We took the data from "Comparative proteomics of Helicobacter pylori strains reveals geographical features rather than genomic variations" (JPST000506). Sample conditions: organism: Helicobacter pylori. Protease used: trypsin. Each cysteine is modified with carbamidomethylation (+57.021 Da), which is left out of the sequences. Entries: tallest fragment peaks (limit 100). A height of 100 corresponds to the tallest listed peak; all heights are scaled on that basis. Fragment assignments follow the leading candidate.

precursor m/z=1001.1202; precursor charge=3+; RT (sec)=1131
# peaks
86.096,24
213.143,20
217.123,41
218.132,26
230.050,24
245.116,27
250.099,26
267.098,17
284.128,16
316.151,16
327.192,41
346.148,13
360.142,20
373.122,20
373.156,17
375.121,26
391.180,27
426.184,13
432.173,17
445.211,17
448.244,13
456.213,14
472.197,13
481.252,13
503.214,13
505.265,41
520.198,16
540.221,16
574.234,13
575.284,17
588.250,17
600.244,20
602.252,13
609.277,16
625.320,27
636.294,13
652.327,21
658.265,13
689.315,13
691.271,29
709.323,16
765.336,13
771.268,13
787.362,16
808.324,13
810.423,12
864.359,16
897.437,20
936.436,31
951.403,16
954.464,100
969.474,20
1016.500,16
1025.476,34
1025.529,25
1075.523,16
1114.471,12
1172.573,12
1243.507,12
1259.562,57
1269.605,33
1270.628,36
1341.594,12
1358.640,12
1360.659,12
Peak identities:
810.423 y8
897.437 y9
954.464 y10
1025.529 y11
1172.573 y12
1269.605 y13
936.436 y18 2+
1259.562 b10
1358.640 b11
636.294 b5-NH3
1341.594 b11-NH3
86.096 imm. L/I
Peptide: VLNYYSFENEVVCDPFAGSGTFGMVAK
Probability correct: 0.90
Other candidates: none
PTMs: only the fixed ones; Theoretical neutral mass: 3000.3674 Da; Mass error: -9.5 ppm; Matched intensity: 25%; Cleavages seen: 9 of 26; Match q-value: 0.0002; Precursor neutral mass: 3000.339 Da; Residues the ladder does not order: V1-N9, V12-D14, G20-K27